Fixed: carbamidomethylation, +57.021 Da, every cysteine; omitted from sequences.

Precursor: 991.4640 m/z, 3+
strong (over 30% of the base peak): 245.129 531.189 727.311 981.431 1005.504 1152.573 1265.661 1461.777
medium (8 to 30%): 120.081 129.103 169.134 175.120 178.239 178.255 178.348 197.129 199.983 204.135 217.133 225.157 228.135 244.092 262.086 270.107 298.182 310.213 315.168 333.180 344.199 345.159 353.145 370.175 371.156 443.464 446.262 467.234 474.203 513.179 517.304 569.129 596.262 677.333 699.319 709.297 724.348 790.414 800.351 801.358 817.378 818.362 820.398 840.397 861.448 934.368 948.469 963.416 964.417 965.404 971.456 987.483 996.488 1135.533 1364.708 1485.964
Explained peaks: 1152.573 [y11], 1005.504 [y10], 1265.661 [y12], 531.189 [int(PGDTC)], 981.431 [b8], 1461.777 [y14], 204.135 [y2], 169.134 [int(PV-CO)], 677.333 [y6], 964.417 [b8-NH3], 197.129 [int(PV)], 948.469 [y9], 517.304 [y5], 790.414 [y7], 596.262 [b5-H2O], 270.107 [int(PGD)], 996.488 [y19 2+], 987.483 [y10-H2O], 120.081 [imm(F)], 345.159 [int(ALC)], 315.168 [y3-H2O], 861.448 [y8], 228.135 [int(LN)], 446.262 [y4], 1364.708 [y13], 963.416 [b8-H2O], 1135.533 [y11-NH3], 310.213 [int(PVI)], 371.156 [int(PGDT)], 474.203 [int(CALE)], 333.180 [y3], 818.362 [b7], 800.351 [b7-H2O], 262.086 [int(TC)], 129.103 [y1-H2O], 244.092 [int(NE)]
What it could be: {"EQLNEFGYPGDTCPVIFGSALCALEGK": "99%"}
Error: -1.0 ppm; Intensity explained: 66%; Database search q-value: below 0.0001; Measured neutral mass: 2971.370 Da; Order taken from the database: E1-G7, P9-C13, G26-K27

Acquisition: Derived from Caenorhabditis elegans. Sample conditions: material: whole body; genotype: wild type; treatment: Escherichia coli OP50 (control); time: 12 h post L4 (young adult); medium: peptone-free medium plates. Peptides were produced with trypsin as the protease. Measured on Orbitrap Fusion Lumos (HCD).